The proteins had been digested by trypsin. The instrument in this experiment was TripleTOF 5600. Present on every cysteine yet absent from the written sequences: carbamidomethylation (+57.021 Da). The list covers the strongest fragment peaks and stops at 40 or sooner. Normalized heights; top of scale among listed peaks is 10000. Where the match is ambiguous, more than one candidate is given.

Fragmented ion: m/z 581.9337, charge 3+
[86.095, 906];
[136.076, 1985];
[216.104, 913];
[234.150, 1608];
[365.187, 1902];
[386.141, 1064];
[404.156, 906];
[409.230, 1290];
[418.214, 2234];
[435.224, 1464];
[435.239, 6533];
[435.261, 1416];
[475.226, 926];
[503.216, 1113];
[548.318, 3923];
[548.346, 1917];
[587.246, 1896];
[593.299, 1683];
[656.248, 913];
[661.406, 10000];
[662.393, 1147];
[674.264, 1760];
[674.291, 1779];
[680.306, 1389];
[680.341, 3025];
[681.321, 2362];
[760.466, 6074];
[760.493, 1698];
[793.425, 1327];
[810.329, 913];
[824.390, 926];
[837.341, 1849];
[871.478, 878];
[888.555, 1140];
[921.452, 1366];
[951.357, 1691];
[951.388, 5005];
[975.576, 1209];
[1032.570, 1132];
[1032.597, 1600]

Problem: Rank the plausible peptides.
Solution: GREDESYNISEVMSK (very high)

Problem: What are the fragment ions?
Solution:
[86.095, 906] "L/I immonium";
[136.076, 1985] "Y immonium";
[216.104, 913] "n/a";
[234.150, 1608] "y2";
[365.187, 1902] "y3";
[386.141, 1064] "n/a";
[404.156, 906] "n/a";
[409.230, 1290] "n/a";
[418.214, 2234] "n/a";
[435.224, 1464] "n/a";
[435.239, 6533] "n/a";
[435.261, 1416] "n/a";
[475.226, 926] "n/a";
[503.216, 1113] "n/a";
[548.318, 3923] "n/a";
[548.346, 1917] "n/a";
[587.246, 1896] "b5";
[593.299, 1683] "y5";
[656.248, 913] "n/a";
[661.406, 10000] "n/a";
[662.393, 1147] "n/a";
[674.264, 1760] "n/a";
[674.291, 1779] "n/a";
[680.306, 1389] "n/a";
[680.341, 3025] "y6";
[681.321, 2362] "n/a";
[760.466, 6074] "n/a";
[760.493, 1698] "n/a";
[793.425, 1327] "y7";
[810.329, 913] "n/a";
[824.390, 926] "n/a";
[837.341, 1849] "b7";
[871.478, 878] "n/a";
[888.555, 1140] "n/a";
[921.452, 1366] "n/a";
[951.357, 1691] "n/a";
[951.388, 5005] "b8";
[975.576, 1209] "n/a";
[1032.570, 1132] "n/a";
[1032.597, 1600] "n/a"

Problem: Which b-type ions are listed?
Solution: b5, b7 and b8.

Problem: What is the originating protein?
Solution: Lymphoid-specific helicase (HELLS, Q9NRZ9), residues 130 to 144.

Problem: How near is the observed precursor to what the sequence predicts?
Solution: +0.7 ppm, based on a calculated m/z of 581.9333.